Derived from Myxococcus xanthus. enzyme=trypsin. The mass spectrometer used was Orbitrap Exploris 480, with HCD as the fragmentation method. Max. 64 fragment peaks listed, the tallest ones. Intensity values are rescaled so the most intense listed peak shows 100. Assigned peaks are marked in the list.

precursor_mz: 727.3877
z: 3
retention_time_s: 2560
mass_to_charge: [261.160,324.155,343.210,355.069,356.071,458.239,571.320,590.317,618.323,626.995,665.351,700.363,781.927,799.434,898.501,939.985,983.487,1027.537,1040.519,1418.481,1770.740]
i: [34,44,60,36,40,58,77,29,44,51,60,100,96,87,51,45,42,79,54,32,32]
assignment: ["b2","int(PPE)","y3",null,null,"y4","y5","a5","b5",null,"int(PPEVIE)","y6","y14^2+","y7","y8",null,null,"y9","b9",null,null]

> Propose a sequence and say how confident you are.
1. FLEDLPPEVIEVVELDAPR (prob. 99%)

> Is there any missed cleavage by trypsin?
There are none.

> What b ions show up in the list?
b2, b5 and b9.

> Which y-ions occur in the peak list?
y3, y4, y5, y6, y7, y8, y9 and y14.